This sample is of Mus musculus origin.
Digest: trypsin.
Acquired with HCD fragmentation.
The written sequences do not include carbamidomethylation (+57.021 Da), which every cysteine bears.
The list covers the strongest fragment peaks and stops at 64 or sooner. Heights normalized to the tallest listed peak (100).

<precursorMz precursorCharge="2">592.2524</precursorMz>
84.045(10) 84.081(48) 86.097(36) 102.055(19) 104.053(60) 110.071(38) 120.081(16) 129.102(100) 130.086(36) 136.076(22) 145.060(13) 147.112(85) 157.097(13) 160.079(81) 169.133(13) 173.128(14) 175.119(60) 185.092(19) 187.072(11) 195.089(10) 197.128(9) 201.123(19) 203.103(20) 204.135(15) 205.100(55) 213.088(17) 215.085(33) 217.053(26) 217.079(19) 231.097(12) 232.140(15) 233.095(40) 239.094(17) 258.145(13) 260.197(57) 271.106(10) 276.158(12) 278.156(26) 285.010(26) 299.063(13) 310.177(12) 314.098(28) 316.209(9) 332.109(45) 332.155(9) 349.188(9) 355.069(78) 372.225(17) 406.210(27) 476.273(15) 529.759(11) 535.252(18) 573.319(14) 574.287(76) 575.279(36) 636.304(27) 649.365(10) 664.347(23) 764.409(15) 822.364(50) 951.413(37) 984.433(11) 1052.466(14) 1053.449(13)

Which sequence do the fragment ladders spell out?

The precursor ion at m/z 592.2524 carries charge 2+, so its neutral mass is 1182.490 Da.

y ladder from the C-terminus, baseline water + proton = 19.018:
y1 147.112: +128.094 = K
y2 278.156: +131.044 = M
y3 349.188: +71.032 = A
y4 406.210: +57.022 = G
y5 535.252: +129.042 = E
y6 636.304: +101.052 = T
y ion 822.364: +186.060 = possibly W, or A + D, or E + G
y ion 951.413: +129.049 = E
y ion 1052.466: +101.053 = T
From: last y ion; to: whole peptide (MH+); difference: 131.03 = M

These steps get as far as MTE[186.060 Da]TEGAMK, leaving the gaps open.

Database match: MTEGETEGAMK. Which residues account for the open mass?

186.060 = GE (calculated 186.064)
Total: 1182.490 Da calculated, 1182.490 Da from the precursor.

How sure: very strong
Labelled peaks:
y1: 147.112
y2: 278.156
y3: 349.188
y4: 406.210
y5: 535.252
y6: 636.304
y8: 822.364
y9: 951.413
y10: 1052.466
b2: 233.095
y1-H2O: 129.102
y1-NH3: 130.086
b2-H2O: 215.085
a2: 205.100
imm. E-H2O: 84.045
imm. K-NH3: 84.081
imm. E: 102.055
imm. M: 104.053